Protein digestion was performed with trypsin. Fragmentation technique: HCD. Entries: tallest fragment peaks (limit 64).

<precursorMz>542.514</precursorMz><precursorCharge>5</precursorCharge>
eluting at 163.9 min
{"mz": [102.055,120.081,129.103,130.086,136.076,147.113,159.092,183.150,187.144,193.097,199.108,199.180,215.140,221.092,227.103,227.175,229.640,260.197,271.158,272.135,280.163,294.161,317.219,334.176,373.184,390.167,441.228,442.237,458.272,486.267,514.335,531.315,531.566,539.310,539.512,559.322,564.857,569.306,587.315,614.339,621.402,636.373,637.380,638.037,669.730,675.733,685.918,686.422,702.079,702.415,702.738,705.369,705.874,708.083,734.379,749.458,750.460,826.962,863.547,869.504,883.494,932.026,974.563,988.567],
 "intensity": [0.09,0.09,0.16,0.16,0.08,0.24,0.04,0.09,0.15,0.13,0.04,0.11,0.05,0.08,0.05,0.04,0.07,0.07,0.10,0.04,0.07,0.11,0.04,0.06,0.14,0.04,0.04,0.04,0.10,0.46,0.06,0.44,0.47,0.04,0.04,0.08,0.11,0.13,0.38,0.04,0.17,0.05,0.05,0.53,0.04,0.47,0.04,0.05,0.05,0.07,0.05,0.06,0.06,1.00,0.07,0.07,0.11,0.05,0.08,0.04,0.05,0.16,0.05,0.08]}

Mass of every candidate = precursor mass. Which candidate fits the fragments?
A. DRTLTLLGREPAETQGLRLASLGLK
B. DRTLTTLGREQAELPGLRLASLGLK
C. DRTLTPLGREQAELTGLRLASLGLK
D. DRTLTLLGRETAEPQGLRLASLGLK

C fits best. Matched ions (b and y): 10 for A, 10 for B, 16 for C and 10 for D.

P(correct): 0.99
Interpreted peaks: 102.06 imm E, 129.10 y1-H2O, 130.09 y1-NH3, 147.11 y1, 187.14 internal TL-CO, 199.11 internal TP, 215.14 internal TL, 260.20 y2, 272.14 b2, 294.16 b5²⁺, 317.22 y3, 334.18 b6-NH3²⁺, 373.18 b3, 458.27 a4, 486.27 b4, 514.34 y10²⁺, 559.32 a5, 564.86 y11²⁺, 569.31 b5-H2O, 587.32 b5, 621.40 y12²⁺, 638.04 y18³⁺, 675.73 y19³⁺, 685.92 y13²⁺, 686.42 y13²⁺ M+1, 708.08 y20³⁺, 734.38 b13²⁺